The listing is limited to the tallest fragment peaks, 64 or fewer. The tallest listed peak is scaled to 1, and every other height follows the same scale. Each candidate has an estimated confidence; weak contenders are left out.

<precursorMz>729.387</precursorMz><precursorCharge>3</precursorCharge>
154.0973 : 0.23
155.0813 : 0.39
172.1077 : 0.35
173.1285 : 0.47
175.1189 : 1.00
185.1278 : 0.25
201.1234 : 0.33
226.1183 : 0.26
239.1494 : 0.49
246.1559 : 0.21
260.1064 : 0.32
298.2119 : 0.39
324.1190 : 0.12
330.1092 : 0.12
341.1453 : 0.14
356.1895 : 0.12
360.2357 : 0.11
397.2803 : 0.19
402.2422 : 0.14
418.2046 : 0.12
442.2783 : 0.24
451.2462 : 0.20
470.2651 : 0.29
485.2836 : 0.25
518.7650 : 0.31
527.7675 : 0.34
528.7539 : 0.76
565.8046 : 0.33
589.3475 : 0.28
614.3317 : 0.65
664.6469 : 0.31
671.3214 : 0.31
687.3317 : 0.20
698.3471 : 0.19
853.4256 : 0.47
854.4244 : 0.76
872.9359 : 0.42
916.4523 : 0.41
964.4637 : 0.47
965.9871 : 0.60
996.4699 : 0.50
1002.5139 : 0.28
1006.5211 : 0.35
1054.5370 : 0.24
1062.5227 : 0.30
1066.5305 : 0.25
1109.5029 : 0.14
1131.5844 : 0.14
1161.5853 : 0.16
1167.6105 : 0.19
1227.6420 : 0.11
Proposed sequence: VRVSPQDANSLMANGTLTRR
Certainty: fairly high
Chemical formula: C89H156N32O30S | Share of listed intensity explained: 31% | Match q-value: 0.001
Peak annotations: {"y1": 175.12, "b2-NH3": 239.15, "int. PQD": 341.15, "b4": 442.28, "b10-H2O^2": 518.77, "b10^2": 527.77, "y16^2": 872.94, "y17^2": 916.45, "y18^2": 965.99, "y9-NH3": 1002.51, "b19^2": 1006.52, "b10": 1054.54, "b11": 1167.61}

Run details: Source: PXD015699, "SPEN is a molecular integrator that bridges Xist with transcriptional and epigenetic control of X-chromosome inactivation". The sample was prepared from Mus musculus. Recorded for this sample: material: nuclear extract; extract: GFP-trap immunoprecipitate. Digestion was done with trypsin. Instrument = Q Exactive HF-X; fragmentation = HCD.